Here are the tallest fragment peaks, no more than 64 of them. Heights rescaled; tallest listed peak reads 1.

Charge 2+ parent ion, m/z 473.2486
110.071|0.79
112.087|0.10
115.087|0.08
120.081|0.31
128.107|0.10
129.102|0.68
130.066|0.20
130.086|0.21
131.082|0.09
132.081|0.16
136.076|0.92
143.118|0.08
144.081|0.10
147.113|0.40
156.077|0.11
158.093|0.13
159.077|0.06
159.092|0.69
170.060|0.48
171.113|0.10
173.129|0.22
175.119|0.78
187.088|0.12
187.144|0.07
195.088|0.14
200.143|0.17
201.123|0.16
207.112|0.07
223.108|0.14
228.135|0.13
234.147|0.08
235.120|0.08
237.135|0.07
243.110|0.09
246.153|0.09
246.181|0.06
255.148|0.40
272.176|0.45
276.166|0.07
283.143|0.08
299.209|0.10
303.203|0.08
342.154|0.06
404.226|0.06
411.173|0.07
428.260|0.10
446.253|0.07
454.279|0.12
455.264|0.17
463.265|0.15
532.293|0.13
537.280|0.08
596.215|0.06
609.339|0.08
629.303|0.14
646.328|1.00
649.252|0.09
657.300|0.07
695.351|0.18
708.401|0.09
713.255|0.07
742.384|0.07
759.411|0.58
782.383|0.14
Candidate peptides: {"WLNQQTR": "99%"}
Chemical formula: C41H64N14O12; Mass error: -0.2 ppm; Intensity explained: 31%; Stretches of unproven order: N3-Q4
Fragment assignments:
  175.119 y1
  276.166 y2
  404.226 y3
  646.328 y5
  759.411 y6
  158.093 y1-NH3
  629.303 y5-NH3
  742.384 y6-NH3
  272.176 a2
  112.087 R-NH3 immonium
  159.092 W immonium

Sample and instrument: Biological source: Homo sapiens. The sample: strain: primary bone marrow mesenchymal stem cells; material: extracellular vesicles from conditioned medium; treatment: 3D dynamic aggregate culture; medium: alpha-MEM with 10% EV-depleted fetal bovine serum; extract: PEG precipitation, S-trap digest, high pH reversed-phase fractionation. Digestion of the proteins employed trypsin. Data acquired on Q Exactive HF.